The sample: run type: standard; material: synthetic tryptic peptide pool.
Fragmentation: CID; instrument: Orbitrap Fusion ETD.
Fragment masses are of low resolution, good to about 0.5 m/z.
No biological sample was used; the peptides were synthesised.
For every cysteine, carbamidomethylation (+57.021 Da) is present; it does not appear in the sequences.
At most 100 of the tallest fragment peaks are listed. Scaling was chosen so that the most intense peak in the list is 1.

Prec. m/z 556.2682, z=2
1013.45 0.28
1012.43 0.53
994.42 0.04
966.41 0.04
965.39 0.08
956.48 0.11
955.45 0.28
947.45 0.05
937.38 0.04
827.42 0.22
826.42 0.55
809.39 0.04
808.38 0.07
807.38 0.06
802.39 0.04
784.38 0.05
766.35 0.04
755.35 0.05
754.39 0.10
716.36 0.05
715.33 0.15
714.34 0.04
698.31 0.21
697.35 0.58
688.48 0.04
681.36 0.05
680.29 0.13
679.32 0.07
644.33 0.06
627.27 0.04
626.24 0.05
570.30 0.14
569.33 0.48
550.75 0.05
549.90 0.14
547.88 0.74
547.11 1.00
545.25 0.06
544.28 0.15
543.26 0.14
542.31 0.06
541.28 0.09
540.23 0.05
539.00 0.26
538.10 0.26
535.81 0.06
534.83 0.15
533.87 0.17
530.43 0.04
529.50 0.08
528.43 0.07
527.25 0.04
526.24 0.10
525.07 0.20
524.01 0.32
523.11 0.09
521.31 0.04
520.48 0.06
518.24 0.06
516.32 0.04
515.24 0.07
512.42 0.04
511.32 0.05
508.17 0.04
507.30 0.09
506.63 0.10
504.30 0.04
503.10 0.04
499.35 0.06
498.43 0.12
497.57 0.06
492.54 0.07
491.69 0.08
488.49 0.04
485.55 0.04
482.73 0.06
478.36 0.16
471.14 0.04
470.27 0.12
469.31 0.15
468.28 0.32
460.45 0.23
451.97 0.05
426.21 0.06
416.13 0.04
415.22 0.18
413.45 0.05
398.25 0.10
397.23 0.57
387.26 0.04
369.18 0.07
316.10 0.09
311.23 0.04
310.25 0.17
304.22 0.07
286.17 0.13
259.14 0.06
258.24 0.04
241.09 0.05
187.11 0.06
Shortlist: {"VGEEQTASYK": "near certain"}
Precursor mass error: +2.3 ppm | Backbone bonds with an ion: 9 of 9 | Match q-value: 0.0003
Labelled peaks: 547.11 [p-H2O++], 697.35 [y6], 397.23 [y3], 826.42 [y7], 1012.43 [y9], 569.33 [y5], 468.28 [y4], 955.45 [y8], 1013.45 [y9 iso1], 827.42 [y7 iso1], 415.22 [b4], 310.25 [y2], 478.36 [y8++], 715.33 [b7], 543.26 [b5], 570.30 [y5 iso1], 286.17 [b3], 956.48 [y8 iso1], 398.25 [y3 iso1], 965.39 [b9], 515.24 [a5], 679.32 [y6-H2O], 808.38 [y7-H2O], 644.33 [b6], 626.24 [b6-H2O], 947.45 [b9-H2O], 784.38 [b8-H2O], 716.36 [b7 iso1], 802.39 [b8], 387.26 [a4], 966.41 [b9 iso1], 416.13 [b4 iso1], 258.24 [a3]